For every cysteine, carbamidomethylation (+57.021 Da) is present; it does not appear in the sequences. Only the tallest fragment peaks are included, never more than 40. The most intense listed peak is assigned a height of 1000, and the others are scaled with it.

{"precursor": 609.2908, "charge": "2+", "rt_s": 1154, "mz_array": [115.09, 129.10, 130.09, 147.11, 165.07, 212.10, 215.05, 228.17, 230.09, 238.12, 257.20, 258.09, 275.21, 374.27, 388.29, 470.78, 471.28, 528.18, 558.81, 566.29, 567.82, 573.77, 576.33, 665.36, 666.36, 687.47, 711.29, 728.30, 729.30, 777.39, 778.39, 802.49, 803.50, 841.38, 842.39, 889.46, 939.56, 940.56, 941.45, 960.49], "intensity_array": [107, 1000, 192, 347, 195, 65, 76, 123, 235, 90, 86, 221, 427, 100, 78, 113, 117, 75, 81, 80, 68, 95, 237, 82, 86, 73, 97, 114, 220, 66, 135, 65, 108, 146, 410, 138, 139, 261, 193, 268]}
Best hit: [Delta:H(2)C(2)]-ACAENEELKK (confidence 85%)
Theoretical neutral mass: 1216.5758 Da; Precursor mass error: -7.2 ppm; Intensity explained: 44%; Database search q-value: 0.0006; Source protein: Alanine dehydrogenase (Fjoh_0022, A5FP13); Taxon: Flavobacterium johnsoniae; Stretches of unproven order: A1-C2, E4-E7
Annotated peaks: 129.10: y1-H2O, 130.09: y1-NH3, 147.11: y1, 230.09: a2, 257.20: y2-H2O, 258.09: b2, 275.21: y2, 388.29: y3, 889.46: y7, 960.49: y8

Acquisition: The sample is from Flavobacterium johnsoniae UW101. Enzyme used for proteolysis: trypsin. What were the spectra measured on? Orbitrap Fusion Lumos.